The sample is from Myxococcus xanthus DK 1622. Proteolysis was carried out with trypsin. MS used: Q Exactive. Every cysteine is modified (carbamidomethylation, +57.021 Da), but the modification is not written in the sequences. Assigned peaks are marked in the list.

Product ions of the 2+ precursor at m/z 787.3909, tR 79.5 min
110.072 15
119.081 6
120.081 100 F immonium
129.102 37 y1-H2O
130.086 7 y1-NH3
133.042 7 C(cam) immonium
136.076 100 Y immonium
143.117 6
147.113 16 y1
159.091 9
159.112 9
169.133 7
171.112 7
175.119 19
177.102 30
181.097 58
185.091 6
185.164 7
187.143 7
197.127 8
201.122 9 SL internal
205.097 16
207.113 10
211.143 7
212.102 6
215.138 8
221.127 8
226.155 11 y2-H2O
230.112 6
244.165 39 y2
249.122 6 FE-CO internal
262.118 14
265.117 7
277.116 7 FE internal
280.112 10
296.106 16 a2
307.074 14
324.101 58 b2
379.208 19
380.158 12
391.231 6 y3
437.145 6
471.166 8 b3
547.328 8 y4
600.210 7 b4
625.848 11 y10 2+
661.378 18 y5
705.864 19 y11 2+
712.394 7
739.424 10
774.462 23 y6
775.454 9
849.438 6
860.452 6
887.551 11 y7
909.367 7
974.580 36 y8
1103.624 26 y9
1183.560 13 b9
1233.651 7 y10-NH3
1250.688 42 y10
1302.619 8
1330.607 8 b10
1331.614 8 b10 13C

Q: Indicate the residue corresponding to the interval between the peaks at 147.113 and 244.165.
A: The gap amounts to 97.052; the matching residue is proline (P) at residue mass 97.053.

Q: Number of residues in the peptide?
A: 12 amino acid residues.

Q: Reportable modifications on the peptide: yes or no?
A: No reportable modification.

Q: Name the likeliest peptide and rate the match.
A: YCFESLLNRFPK
ID confidence: fairly high, 90%
Alternatives: none close

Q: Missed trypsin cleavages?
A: 1, namely after R9.

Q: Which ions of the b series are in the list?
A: b2, b3, b4, b9 and b10.

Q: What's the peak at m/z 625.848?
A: Ion y10 2+ is the peak at m/z 625.848: the last 10 residues (FESLLNRFPK), charge 2+.